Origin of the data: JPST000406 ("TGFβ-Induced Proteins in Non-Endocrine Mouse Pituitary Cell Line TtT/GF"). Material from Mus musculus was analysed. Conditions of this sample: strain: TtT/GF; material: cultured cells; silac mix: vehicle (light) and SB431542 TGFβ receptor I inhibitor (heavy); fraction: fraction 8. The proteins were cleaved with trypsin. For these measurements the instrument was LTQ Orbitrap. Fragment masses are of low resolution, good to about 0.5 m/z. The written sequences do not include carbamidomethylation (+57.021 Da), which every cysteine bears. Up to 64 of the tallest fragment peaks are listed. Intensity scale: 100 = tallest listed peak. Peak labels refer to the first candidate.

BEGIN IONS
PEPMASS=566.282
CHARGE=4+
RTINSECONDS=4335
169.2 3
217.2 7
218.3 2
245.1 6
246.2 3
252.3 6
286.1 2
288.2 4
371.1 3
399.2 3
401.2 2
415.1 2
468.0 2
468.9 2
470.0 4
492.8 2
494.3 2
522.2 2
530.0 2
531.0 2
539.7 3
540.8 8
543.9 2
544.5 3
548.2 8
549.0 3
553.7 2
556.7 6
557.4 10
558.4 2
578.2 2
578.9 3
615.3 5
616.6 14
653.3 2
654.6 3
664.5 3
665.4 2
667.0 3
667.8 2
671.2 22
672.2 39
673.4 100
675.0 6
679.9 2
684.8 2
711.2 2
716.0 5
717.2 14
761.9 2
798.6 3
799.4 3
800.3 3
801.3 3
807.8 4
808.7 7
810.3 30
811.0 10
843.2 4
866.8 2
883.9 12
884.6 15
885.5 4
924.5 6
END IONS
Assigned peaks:
- a2, 217.2
- b2, 245.1
- y2, 252.3
- y10 2+, 578.9
- y17 3+, 616.6
- b19 3+, 671.2
- y19 3+, 673.4
- y20 3+, 717.2
- y15 2+, 810.3
- a9, 884.6
Putative peptide: IMGLDLPDGGHLTHGYMSDVK(+6.02)
Confidence in the match: high
Modifications: a heavy SILAC label on K21
Calculated monoisotopic mass: 2261.0916 Da
Share of listed intensity explained: 49%
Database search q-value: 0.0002
Protein match: Serine hydroxymethyltransferase, mitochondrial (Shmt2, Q9CZN7)
Taxon: Mus musculus